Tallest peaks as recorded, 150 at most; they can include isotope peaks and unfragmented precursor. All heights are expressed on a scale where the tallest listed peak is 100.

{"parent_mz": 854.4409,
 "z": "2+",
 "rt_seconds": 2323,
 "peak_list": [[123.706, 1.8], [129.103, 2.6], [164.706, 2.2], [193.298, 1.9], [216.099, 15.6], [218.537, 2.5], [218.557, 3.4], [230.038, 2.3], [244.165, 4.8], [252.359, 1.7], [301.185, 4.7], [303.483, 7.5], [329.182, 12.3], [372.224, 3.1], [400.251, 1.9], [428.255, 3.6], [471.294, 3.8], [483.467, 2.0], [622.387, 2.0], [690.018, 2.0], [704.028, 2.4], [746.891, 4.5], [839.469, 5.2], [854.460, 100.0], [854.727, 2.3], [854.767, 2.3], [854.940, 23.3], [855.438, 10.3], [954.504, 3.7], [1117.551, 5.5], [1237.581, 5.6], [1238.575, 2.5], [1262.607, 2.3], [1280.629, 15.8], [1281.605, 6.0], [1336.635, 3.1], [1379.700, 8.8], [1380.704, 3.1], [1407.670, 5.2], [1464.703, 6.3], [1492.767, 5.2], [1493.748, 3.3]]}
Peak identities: y2 +PK = 244.17; y3 +G = 301.19; y4 +A = 372.22; y5 +V = 471.29; y8 +RPD = 839.47; y9 +D = 954.50; y10 +Y = 1117.55; y11 +Y = 1280.63; y12 +V = 1379.70; y13 +L = 1492.77; y13^2+ = 746.89; b2 +SQ = 216.10; b3 +L = 329.18; b4 +V = 428.26; b10 = 1237.58; b11 +V = 1336.64; b12 +A = 1407.67; b13 +G = 1464.70; y1-H2O = 129.10; y11-H2O = 1262.61; a4 = 400.25; b10 M+1 = 1238.58; y12 M+1 = 1380.70
Best hit: SQLVYYDRPDVAGPK
P(correct): 0.99
Alternative assignments: -
Modified residues: none
Chemical formula: C77H118N20O24
Precursor error: +2.6 ppm
Share of listed intensity explained: 42%
Bonds covered: 10 of 14

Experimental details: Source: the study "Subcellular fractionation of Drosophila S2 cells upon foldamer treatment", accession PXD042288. Biological source: Drosophila melanogaster. Peptides were generated by digestion with trypsin. Spectra from Q Exactive HF, fragmentation method HCD.